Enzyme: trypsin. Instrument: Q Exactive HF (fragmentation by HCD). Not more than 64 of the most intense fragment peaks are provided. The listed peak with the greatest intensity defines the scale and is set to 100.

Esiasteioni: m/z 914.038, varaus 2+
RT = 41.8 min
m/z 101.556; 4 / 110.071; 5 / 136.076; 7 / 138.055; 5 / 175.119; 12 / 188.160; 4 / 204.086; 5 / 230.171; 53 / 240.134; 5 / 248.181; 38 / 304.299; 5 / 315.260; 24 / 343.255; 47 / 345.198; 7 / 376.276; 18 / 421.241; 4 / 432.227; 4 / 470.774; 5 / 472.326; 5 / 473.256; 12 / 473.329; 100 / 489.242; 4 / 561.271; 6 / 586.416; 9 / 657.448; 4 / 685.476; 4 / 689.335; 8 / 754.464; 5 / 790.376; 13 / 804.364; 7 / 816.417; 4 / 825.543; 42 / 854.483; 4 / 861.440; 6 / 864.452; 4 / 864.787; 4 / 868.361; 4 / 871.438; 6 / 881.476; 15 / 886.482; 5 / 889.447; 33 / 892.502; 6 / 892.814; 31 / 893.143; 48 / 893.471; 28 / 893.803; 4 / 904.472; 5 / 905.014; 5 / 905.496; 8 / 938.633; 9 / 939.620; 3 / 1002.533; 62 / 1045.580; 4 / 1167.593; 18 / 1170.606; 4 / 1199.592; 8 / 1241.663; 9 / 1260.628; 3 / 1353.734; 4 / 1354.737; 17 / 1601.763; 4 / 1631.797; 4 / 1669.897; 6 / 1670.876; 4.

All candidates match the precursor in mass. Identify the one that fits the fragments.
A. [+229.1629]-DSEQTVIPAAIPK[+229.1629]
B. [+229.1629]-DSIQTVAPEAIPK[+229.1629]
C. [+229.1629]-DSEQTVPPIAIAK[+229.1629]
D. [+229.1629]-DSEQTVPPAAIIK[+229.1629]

A
Counting the matched b and y ions gives 16 for A, 9 for B, 8 for C and 8 for D.

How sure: confident
Annotated peaks: y1 +K[+229.1629] = 376.276 | y2 +P = 473.329 | y3 +I = 586.416 | y4 +A = 657.448 | y6 +PA = 825.543 | y7 +I = 938.633 | b1 +[+229.1629]-D = 345.198 | b2 +S = 432.227 | b3 +E = 561.271 | b4 +Q = 689.335 | b5 +T = 790.376 | b6 +V = 889.447 | b7 +I = 1002.533 | b9 +PA = 1170.606 | b10 +A = 1241.663 | b11 +I = 1354.737 | b6-18 = 871.438 | precursor-18(2+) = 905.014 | internal-PAA = 240.134 | whole tag = 230.171